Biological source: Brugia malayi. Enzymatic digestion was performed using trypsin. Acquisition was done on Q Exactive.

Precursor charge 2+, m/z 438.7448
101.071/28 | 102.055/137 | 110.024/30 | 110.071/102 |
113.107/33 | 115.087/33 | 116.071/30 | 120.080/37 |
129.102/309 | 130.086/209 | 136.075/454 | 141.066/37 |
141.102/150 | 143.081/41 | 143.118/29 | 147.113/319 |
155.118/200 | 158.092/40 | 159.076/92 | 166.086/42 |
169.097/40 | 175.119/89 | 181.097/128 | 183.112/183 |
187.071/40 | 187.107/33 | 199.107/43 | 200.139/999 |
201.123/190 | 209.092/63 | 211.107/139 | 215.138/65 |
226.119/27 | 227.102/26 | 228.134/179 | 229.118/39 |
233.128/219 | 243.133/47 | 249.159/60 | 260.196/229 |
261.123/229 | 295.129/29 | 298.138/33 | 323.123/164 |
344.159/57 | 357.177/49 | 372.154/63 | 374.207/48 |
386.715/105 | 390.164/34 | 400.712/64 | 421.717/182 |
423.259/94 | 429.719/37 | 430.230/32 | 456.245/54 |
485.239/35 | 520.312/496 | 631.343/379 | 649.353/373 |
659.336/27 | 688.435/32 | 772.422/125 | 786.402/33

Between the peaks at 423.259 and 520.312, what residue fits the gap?
The gap is 97.053, which matches proline (P), residue mass 97.053.

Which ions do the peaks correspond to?
a2+	200.14
y4+	520.31
immonium Y	136.08
y5-H2O+	631.34
y5+	649.35
y1+	147.11
y1-H2O+	129.10
y2+	260.20
int PY	261.12
int PY-CO	233.13
y1-NH3+	130.09
b2+	228.13
b2-NH3+	211.11
immonium E	102.06
y3+	423.26
int IE-CO	215.14
int EPY-H2O	372.15
int EP-H2O	209.09
b3+	357.18
int PYL	374.21
int IE	243.13
int EP-CO	199.11
int EPY	390.16
parent-NH3++	430.23
int EP	227.10

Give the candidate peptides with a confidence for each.
1. NIEPYLK (0.98)

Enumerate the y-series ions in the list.
y1, y2, y3, y4 and y5.